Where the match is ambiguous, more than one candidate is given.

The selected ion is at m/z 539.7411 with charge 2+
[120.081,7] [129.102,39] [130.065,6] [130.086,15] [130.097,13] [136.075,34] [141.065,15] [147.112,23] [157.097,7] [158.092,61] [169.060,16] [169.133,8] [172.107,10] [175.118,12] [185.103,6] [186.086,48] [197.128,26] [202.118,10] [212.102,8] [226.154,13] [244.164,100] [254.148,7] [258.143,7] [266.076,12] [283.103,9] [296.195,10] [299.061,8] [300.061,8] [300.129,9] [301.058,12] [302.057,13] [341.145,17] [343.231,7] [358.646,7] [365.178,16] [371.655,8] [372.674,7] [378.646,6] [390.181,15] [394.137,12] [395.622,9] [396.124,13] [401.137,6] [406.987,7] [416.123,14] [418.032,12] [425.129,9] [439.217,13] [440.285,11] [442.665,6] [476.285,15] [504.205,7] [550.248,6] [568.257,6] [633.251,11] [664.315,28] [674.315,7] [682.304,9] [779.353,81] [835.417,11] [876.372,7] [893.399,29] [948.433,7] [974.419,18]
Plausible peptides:
- NANPNEYEK	0.99
Chemical formula: C45H67N13O18
Theoretical neutral mass: 1077.4727 Da
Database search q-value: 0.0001
Organism: Mus musculus
Measured neutral mass: 1077.468 Da
Peak assignments: 129.102 [y1-H2O+] | 130.086 [y1-NH3+] | 136.075 [imm(Y)] | 147.112 [y1+] | 158.092 [a2+] | 169.060 [b2-NH3+] | 186.086 [b2+] | 258.143 [y2-H2O+] | 283.103 [b3-NH3+] | 300.129 [b3+] | 341.145 [PNE internal] | 390.181 [y6++] | 439.217 [y3+] | 504.205 [PNEY internal] | 550.248 [y4-H2O+] | 568.257 [y4+] | 633.251 [PNEYE internal] | 682.304 [y5+] | 779.353 [y6+] | 876.372 [y7-NH3+] | 893.399 [y7+]

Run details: The specimen is from Mus musculus. Sample details: strain: C57BL/6J; material: quadriceps muscle; extract: multiplexed kinase inhibitor bead enrichment. Proteolysis: trypsin. Measured on Q Exactive HF (HCD).